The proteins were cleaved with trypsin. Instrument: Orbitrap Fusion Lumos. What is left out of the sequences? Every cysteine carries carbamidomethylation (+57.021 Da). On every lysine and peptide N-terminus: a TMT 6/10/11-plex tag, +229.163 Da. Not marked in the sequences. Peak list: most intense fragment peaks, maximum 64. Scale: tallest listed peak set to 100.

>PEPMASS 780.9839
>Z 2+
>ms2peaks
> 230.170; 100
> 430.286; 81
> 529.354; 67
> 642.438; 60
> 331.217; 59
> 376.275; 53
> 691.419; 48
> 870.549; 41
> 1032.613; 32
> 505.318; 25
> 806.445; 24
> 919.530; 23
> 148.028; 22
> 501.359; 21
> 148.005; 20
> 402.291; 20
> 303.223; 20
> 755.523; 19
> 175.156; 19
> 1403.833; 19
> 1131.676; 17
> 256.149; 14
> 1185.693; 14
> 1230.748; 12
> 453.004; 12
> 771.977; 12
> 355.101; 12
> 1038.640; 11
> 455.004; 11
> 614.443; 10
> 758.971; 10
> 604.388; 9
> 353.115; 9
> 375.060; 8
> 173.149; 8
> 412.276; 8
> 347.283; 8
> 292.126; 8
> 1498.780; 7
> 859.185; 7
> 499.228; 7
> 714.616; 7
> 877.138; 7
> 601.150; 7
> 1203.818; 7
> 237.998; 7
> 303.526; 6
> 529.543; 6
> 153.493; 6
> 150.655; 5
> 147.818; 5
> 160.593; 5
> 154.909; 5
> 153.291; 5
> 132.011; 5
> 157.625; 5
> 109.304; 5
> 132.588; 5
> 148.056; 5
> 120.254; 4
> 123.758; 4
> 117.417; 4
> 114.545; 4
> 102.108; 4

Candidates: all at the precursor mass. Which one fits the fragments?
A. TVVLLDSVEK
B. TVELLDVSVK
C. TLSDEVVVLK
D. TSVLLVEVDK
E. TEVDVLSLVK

Option A.

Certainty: 0.99
Marked peaks: 230.170 [intact tag], 303.223 [a1], 331.217 [b1], 376.275 [y1], 402.291 [a2], 412.276 [b2-H2O], 430.286 [b2], 501.359 [a3], 505.318 [y2], 529.354 [b3], 604.388 [y3], 614.443 [a4], 642.438 [b4], 691.419 [y4], 755.523 [b5], 771.977 [p-H2O++], 806.445 [y5], 870.549 [b6], 919.530 [y6], 1032.613 [y7], 1038.640 [b8-H2O], 1131.676 [y8], 1185.693 [b9], 1230.748 [y9]